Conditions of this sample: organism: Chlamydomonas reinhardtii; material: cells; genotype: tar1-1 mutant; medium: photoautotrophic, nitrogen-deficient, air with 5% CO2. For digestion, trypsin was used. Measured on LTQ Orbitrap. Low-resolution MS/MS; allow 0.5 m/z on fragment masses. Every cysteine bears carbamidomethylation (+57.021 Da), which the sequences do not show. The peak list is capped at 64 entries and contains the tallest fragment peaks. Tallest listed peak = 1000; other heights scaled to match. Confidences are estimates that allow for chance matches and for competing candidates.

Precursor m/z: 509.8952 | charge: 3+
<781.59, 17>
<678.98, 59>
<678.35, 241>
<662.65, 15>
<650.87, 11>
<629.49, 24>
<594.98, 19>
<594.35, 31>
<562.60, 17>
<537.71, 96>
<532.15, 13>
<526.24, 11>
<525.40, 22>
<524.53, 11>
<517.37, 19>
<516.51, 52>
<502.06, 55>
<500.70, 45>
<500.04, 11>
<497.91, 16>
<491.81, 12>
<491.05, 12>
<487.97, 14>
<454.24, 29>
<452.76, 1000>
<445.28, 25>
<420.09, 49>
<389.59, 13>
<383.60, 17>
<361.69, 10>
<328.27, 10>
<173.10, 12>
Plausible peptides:
* GDPALAAS[Phospho]PLGS[Phospho]RR (0.99)
Elemental formula: C57H100N20O25P2; Calculated mass: 1526.6644 Da; Error: -0.4 ppm; Intensity explained: 75%; Observed mass: 1526.664 Da
Peaks accounted for:
<781.59, 17> <?>
<678.98, 59> <?>
<678.35, 241> <y12(2+)>
<662.65, 15> <?>
<650.87, 11> <?>
<629.49, 24> <y12-H3PO4(2+)>
<594.98, 19> <?>
<594.35, 31> <y10(2+)>
<562.60, 17> <?>
<537.71, 96> <y9(2+)>
<532.15, 13> <?>
<526.24, 11> <?>
<525.40, 22> <b6>
<524.53, 11> <?>
<517.37, 19> <?>
<516.51, 52> <?>
<502.06, 55> <y8(2+)>
<500.70, 45> <?>
<500.04, 11> <?>
<497.91, 16> <?>
<491.81, 12> <?>
<491.05, 12> <?>
<487.97, 14> <?>
<454.24, 29> <b5>
<452.76, 1000> <y12(3+)>
<445.28, 25> <?>
<420.09, 49> <?>
<389.59, 13> <?>
<383.60, 17> <?>
<361.69, 10> <?>
<328.27, 10> <?>
<173.10, 12> <?>